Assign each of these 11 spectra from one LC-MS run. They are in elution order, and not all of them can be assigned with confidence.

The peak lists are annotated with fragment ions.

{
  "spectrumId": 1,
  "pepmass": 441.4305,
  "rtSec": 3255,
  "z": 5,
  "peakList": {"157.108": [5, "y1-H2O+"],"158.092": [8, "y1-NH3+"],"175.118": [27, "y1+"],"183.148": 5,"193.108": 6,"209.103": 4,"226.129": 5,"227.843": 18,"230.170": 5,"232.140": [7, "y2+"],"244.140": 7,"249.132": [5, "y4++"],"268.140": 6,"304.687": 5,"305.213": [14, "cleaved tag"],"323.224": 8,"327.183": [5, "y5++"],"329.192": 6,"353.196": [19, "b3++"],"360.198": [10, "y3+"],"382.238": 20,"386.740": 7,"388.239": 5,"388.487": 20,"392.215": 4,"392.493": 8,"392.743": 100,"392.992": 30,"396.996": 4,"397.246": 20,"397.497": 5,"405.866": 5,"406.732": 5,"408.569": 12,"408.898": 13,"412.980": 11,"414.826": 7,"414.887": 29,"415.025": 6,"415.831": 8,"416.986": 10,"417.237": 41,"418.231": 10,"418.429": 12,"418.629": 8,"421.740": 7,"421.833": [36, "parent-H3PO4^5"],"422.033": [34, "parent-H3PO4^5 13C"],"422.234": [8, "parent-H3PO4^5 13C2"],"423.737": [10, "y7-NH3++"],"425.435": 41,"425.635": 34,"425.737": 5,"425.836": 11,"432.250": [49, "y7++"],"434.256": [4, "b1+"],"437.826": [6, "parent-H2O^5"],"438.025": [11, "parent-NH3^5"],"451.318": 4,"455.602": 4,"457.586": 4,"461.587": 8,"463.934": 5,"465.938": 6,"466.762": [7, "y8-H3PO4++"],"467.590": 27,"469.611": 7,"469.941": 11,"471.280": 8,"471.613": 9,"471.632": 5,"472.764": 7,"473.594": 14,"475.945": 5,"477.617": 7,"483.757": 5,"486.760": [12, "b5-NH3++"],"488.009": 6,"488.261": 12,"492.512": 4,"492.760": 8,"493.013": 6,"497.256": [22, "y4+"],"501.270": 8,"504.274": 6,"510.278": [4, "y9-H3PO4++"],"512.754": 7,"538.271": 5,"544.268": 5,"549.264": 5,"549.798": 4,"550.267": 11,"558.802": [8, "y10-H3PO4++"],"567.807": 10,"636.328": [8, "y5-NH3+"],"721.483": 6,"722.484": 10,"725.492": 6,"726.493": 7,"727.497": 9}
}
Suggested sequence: (+304.21)-ERDQRPSS(+79.97)PIRHQGR
Confidence: fairly high

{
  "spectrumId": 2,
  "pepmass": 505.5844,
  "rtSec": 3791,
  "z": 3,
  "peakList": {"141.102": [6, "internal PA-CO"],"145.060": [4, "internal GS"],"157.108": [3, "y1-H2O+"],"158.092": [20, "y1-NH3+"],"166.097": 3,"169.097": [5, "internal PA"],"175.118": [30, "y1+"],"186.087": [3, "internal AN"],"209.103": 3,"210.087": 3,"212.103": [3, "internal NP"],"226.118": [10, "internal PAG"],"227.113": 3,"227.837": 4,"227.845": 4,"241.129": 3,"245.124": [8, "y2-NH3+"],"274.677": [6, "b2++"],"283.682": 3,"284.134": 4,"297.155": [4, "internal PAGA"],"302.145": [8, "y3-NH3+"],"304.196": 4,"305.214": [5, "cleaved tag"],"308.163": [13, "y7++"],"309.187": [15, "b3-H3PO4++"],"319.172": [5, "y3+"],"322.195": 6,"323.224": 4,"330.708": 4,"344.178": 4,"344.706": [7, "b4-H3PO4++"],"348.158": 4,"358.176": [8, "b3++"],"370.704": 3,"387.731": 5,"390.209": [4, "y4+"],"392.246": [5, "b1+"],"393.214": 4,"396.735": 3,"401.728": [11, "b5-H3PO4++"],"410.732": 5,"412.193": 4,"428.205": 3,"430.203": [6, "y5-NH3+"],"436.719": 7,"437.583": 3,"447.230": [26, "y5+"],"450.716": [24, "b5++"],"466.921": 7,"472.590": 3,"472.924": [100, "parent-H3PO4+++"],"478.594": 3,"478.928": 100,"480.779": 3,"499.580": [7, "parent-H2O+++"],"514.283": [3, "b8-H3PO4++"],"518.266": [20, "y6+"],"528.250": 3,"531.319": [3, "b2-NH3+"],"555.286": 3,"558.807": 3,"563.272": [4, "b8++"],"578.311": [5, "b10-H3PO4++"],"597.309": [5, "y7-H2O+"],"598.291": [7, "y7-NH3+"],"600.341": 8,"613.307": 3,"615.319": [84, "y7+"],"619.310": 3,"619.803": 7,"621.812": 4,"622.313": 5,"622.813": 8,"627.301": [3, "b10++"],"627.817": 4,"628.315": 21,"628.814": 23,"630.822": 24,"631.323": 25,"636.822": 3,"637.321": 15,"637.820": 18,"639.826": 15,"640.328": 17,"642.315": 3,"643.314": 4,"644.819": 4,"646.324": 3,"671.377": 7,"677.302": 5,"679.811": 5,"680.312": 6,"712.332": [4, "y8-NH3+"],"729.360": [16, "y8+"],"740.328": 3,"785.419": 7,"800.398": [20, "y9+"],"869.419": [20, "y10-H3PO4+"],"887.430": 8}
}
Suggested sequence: (+304.21)-SRS(+79.97)ANPAGAGSR
Confidence: high

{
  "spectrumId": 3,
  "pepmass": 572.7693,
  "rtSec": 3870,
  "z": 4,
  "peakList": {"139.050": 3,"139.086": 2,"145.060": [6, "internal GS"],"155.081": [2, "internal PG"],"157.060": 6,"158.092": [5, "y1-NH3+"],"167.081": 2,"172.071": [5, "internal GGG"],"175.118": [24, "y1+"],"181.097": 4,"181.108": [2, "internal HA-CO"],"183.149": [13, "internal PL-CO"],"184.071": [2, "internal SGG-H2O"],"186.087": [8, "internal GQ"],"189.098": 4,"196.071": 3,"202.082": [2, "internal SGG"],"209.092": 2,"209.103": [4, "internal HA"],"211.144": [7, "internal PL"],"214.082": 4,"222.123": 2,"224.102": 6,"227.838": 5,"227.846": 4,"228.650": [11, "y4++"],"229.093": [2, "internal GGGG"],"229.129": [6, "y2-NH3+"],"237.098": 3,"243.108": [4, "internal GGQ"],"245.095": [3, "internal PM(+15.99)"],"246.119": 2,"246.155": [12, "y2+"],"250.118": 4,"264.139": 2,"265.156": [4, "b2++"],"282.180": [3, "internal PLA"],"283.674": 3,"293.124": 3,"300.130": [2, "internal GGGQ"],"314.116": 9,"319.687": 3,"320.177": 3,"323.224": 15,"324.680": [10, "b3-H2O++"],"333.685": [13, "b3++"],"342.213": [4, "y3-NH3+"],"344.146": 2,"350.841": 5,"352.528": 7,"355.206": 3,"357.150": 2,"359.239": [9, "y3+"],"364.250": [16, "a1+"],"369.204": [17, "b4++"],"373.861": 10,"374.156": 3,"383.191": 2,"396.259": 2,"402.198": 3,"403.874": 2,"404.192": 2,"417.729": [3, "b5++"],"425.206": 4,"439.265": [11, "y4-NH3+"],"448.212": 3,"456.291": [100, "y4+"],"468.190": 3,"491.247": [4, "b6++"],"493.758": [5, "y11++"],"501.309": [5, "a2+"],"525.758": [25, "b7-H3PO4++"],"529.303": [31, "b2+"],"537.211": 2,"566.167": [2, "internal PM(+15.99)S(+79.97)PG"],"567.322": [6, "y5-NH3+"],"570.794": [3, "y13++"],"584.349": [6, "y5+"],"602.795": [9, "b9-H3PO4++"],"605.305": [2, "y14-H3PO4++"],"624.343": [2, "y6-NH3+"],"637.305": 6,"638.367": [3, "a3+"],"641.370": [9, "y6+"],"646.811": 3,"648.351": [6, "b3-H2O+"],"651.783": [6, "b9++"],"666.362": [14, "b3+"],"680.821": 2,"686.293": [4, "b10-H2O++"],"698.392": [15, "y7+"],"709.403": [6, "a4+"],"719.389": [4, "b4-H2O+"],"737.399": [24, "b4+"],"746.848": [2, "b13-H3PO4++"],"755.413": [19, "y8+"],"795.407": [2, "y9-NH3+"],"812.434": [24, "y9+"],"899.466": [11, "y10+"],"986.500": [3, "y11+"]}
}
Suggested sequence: (+304.21)-SHHAPM(+15.99)S(+79.97)PGSSGGGGQPLAR
Confidence: high

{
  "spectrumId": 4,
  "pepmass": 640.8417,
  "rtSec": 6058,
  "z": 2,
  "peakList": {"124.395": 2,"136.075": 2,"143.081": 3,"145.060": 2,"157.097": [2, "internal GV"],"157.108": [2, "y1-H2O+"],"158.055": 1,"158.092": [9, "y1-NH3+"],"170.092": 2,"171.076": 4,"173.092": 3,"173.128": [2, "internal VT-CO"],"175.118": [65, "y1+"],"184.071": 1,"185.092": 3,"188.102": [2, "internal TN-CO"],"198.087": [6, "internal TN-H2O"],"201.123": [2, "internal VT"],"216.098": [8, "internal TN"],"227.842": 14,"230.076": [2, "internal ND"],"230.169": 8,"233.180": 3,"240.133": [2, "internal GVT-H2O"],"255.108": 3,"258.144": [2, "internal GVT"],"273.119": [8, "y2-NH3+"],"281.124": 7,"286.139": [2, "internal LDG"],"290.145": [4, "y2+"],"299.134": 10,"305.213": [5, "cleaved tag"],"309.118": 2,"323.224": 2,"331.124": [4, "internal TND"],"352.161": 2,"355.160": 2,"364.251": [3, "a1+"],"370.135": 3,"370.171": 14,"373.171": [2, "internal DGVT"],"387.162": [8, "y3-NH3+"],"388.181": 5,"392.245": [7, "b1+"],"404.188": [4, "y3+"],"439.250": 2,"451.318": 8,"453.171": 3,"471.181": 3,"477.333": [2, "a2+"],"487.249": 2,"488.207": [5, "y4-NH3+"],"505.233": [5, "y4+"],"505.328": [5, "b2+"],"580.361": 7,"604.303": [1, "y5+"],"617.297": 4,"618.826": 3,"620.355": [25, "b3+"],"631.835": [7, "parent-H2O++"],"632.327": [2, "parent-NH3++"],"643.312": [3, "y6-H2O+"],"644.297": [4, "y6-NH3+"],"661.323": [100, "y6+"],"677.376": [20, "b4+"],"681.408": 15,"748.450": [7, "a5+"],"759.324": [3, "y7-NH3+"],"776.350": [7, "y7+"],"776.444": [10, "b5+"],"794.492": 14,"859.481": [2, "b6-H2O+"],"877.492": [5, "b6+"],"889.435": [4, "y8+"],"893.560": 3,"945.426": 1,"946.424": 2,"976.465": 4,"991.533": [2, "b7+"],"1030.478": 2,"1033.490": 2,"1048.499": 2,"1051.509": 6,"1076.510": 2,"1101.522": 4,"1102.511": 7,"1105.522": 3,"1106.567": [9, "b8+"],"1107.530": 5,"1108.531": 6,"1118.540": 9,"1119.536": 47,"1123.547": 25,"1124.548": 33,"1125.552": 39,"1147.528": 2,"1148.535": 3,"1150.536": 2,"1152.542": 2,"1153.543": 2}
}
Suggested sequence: (+304.21)-SLDGVTNDR
Confidence: high

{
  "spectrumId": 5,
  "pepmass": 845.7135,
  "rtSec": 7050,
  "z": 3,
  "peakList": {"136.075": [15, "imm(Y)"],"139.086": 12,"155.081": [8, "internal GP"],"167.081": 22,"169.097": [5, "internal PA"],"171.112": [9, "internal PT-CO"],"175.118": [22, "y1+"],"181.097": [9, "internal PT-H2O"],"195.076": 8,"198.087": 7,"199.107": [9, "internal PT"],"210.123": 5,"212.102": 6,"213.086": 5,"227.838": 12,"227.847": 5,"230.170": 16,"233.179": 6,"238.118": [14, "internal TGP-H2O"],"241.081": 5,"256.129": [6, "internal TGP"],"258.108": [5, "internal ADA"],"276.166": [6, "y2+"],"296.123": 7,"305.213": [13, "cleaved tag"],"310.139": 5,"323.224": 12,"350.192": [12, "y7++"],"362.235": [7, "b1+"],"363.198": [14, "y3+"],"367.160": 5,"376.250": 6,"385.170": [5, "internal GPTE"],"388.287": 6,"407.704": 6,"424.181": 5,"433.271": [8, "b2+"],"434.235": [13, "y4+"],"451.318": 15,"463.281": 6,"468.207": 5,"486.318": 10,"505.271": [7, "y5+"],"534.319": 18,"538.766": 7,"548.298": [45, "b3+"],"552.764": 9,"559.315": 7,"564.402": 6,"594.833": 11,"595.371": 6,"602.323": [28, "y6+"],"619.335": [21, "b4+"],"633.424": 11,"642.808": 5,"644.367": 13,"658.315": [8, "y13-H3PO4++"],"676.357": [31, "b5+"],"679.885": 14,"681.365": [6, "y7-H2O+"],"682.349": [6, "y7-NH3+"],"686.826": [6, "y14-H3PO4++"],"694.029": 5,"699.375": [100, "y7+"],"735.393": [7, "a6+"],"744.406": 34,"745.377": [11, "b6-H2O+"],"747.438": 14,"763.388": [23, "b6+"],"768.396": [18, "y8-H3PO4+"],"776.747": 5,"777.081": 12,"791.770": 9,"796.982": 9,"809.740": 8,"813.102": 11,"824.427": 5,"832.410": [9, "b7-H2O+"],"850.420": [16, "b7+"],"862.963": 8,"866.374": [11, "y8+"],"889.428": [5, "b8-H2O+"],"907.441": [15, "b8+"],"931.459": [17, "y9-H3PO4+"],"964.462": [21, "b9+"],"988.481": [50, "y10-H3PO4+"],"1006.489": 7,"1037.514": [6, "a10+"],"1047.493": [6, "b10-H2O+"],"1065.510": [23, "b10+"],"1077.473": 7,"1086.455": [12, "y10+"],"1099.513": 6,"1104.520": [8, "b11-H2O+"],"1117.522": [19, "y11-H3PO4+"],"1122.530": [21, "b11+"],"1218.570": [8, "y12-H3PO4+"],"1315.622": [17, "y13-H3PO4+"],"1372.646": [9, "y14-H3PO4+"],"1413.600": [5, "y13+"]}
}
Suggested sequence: (+304.21)-GADAGSSGGTGPTEGYS(+79.97)PPAASTR
Confidence: high

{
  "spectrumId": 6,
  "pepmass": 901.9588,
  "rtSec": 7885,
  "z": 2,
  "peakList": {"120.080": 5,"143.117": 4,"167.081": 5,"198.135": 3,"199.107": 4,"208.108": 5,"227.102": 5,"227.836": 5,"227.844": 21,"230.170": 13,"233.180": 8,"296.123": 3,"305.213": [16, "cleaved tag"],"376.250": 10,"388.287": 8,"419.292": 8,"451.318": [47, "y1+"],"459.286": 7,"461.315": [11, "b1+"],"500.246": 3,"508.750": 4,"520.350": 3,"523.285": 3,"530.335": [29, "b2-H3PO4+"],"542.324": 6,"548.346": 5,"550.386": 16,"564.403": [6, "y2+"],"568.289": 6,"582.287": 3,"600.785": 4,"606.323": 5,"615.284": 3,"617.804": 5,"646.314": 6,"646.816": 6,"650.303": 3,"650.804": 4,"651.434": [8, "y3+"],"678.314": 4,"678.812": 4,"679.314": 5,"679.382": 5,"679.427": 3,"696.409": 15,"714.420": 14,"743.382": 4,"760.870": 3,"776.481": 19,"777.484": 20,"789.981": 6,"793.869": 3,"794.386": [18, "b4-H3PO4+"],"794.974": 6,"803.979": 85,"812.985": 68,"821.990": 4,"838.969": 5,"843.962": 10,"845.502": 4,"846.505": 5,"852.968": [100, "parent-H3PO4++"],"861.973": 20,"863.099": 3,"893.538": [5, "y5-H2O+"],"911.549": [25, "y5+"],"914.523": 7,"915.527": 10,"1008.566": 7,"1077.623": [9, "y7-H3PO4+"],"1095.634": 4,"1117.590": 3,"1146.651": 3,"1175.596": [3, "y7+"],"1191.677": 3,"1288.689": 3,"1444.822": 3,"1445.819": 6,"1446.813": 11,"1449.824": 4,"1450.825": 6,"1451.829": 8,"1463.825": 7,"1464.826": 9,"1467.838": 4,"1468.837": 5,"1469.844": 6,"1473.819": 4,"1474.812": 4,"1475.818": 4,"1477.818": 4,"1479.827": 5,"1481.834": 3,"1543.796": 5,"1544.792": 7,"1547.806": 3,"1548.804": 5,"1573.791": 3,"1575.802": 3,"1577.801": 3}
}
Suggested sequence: (+304.21)-RS(+79.97)PS(+79.97)PYSLK(+304.21)
Confidence: high

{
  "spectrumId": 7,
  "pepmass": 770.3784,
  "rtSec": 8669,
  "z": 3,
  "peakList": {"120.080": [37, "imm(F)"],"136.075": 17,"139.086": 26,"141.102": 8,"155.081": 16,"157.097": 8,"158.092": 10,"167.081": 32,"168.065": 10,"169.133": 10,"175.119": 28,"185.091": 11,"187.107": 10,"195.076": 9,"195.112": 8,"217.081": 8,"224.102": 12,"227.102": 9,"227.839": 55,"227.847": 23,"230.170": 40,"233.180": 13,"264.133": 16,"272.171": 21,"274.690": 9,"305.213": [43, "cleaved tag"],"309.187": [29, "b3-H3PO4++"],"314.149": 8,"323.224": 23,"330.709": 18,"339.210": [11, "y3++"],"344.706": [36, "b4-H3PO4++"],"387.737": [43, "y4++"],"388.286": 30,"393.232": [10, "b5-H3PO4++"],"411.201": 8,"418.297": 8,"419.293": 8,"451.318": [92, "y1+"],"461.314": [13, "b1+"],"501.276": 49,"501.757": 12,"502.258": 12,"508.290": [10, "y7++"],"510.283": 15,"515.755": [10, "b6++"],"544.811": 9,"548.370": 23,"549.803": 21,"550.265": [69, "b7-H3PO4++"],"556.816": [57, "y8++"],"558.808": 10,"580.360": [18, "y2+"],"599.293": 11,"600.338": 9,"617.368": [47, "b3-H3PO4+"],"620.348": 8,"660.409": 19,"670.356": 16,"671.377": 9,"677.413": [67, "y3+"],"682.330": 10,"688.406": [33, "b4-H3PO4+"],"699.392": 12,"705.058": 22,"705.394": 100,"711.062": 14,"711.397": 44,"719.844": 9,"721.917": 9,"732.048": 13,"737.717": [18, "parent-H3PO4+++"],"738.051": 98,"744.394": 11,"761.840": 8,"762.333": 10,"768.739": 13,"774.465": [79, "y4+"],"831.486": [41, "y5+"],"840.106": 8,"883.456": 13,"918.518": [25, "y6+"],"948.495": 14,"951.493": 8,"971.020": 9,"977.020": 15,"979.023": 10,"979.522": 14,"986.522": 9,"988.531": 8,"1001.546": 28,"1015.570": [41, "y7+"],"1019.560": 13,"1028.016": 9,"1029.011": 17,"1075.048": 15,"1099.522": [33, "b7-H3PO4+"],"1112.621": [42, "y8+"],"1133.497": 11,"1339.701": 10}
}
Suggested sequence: (+304.21)-RSS(+79.97)APFS(+79.97)PPSGPPEK(+304.21)
Confidence: medium
Lower-ranked matches: (+304.21)-RS(+79.97)SAPFS(+79.97)PPSGPPEK(+304.21) - very low
Positional isomers that this scan does not fully resolve.

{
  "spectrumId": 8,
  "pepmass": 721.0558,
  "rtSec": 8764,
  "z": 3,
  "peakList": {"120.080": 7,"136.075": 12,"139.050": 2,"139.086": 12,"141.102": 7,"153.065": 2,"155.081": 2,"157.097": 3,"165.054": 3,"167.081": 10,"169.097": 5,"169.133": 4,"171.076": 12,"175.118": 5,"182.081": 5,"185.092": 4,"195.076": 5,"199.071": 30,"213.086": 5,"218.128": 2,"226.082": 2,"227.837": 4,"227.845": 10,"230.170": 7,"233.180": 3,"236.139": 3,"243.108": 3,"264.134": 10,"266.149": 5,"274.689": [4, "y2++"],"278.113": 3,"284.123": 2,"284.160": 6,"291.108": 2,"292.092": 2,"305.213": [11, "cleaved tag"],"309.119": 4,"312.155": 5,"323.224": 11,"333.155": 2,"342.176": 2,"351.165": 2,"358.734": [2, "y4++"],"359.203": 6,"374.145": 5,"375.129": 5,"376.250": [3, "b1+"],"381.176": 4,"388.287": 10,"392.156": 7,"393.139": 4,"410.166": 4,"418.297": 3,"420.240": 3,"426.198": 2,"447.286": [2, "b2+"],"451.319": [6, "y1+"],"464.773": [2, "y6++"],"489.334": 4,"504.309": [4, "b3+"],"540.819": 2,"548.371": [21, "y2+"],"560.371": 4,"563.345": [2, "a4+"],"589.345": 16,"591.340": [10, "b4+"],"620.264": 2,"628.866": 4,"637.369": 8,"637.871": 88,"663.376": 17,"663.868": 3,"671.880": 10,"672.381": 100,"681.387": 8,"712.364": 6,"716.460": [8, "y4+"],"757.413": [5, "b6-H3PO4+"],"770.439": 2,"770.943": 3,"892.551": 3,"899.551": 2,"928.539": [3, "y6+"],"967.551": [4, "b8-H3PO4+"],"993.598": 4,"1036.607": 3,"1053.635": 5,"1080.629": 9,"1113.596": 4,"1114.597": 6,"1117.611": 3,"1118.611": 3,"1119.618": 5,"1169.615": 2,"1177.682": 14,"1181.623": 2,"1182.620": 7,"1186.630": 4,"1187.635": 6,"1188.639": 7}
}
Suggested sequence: (+304.21)-AAGSPS(+79.97)PLPAPDPAPK(+304.21)
Confidence: fairly high

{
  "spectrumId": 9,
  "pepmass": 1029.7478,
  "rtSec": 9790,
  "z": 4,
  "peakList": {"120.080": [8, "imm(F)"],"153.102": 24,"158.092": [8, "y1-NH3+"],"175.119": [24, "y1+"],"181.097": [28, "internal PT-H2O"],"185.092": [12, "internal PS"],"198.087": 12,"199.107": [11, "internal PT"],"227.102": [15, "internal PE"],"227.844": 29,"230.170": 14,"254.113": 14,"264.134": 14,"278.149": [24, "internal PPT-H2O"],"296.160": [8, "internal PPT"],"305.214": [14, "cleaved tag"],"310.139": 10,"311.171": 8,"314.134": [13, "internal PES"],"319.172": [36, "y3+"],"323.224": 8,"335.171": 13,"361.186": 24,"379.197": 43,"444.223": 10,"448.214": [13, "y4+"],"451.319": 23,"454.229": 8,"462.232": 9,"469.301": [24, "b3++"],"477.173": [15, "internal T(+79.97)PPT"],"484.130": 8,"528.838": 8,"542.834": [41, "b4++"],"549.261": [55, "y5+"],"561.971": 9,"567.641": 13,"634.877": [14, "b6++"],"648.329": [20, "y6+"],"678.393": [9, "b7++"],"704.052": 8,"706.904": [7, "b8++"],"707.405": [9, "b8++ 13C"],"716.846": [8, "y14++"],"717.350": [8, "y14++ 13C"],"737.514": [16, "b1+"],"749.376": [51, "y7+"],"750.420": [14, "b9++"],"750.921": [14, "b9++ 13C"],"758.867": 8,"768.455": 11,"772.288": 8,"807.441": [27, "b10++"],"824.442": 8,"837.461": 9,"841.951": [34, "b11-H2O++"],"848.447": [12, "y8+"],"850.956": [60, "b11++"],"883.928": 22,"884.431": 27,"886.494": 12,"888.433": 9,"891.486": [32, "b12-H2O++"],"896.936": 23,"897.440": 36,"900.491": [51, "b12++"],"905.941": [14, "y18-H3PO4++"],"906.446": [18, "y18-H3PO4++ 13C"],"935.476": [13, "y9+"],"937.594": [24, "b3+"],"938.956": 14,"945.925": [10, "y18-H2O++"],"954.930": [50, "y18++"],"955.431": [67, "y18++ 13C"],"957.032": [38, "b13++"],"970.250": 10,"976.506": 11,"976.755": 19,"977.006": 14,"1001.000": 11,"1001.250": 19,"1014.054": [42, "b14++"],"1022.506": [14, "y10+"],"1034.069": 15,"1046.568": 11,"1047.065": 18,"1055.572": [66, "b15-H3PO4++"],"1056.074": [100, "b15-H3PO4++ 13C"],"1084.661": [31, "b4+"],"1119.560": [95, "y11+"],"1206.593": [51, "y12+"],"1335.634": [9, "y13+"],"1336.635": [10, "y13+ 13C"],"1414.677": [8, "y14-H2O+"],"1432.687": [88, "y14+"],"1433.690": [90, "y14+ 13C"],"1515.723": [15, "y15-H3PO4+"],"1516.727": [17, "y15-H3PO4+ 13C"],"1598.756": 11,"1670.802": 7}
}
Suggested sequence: (+304.21)-K(+304.21)AEFPSSGSNSVLNT(+79.97)PPTT(+79.97)PESPSSVTVTEGSR
Confidence: fairly high

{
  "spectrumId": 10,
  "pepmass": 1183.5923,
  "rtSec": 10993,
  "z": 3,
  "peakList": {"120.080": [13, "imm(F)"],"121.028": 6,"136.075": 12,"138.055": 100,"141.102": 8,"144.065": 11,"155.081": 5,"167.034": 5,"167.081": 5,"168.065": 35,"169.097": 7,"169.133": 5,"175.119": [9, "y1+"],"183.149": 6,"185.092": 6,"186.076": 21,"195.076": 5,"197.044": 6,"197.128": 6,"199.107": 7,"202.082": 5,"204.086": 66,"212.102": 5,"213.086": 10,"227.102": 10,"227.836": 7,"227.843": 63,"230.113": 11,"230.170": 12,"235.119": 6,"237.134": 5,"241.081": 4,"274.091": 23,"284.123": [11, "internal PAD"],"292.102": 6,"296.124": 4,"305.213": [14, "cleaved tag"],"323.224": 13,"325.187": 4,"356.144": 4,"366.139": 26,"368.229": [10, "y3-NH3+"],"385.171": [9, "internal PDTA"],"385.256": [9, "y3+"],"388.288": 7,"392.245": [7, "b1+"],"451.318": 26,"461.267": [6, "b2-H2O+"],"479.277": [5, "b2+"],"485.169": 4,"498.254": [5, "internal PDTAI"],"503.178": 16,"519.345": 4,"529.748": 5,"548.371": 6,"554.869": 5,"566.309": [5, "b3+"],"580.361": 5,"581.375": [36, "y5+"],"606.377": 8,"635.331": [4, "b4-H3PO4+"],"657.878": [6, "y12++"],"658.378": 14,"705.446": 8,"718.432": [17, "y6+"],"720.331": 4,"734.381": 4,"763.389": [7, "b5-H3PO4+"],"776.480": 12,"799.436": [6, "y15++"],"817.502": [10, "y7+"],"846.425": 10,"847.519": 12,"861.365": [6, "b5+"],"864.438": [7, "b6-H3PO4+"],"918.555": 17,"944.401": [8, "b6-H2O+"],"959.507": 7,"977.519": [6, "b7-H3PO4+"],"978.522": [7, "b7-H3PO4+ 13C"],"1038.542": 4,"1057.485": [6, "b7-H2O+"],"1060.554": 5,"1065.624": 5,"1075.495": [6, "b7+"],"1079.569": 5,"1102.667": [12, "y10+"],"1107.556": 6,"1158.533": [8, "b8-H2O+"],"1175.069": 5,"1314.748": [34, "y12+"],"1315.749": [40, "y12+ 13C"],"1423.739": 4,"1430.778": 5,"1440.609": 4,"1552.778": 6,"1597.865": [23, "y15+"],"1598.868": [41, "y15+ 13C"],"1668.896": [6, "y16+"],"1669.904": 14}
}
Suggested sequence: (+304.21)-SSSS(+79.97)QTLTQFDSNIAPADPDTAIVHPVPIR
Confidence: fairly high
Lower-ranked matches: (+304.21)-SSS(+79.97)SQTLTQFDSNIAPADPDTAIVHPVPIR - very low
Positional isomers that this scan does not fully resolve.

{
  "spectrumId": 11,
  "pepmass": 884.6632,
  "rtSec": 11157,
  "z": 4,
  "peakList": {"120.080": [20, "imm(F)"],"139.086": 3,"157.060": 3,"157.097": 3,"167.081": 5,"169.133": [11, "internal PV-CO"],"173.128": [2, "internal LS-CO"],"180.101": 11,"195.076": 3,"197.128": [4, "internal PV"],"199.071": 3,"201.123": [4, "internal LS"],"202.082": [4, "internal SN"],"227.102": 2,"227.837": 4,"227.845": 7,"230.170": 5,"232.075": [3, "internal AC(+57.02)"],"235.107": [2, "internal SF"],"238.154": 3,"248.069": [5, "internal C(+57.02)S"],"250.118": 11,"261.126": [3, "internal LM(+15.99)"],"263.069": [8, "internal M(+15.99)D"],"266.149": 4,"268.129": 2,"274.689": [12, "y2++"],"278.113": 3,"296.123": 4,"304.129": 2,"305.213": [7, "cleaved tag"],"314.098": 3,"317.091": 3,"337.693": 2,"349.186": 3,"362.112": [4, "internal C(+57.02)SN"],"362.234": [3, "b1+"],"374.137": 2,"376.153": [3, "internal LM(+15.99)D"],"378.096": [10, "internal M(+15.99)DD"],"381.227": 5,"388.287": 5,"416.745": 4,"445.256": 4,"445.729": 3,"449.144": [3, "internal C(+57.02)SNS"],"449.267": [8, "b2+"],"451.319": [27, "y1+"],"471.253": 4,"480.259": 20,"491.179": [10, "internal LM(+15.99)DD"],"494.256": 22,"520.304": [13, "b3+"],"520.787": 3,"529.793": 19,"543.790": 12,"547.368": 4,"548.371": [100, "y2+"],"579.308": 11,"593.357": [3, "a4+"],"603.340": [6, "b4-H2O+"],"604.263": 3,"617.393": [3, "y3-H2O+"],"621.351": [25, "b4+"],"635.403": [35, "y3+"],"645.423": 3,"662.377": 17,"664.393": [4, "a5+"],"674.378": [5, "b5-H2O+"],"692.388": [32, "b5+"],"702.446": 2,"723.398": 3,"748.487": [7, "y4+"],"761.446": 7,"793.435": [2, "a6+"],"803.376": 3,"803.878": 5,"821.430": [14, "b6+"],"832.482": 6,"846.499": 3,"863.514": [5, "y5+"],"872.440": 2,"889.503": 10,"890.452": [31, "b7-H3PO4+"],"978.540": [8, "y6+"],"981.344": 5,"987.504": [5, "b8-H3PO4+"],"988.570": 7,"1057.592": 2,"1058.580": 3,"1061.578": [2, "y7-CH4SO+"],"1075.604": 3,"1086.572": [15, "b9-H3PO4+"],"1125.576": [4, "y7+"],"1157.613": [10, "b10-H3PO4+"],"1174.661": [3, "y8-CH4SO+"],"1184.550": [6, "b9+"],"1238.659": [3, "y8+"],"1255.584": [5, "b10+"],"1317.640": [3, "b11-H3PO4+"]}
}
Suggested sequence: (+304.21)-GSATAES(+79.97)PVAC(+57.02)SNSC(+57.02)SSFILM(+15.99)DDLSPK(+304.21)
Confidence: high

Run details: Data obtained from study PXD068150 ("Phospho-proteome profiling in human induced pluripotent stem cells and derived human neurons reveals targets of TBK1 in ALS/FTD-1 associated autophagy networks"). Sampled organism(s): Homo sapiens. The study identifies TBK1 phosphorylation targets linked to ALS/FTD by comparing isogenic induced pluripotent stem cell lines with different TBK1 genotypes, both as proliferating stem cells and as induced excitatory neurons. Samples were multiplexed with TMTpro 18-plex labels and analysed by phosphoproteomics normalised to protein abundance. Protease used: trypsin. Fragmentation technique: HCD.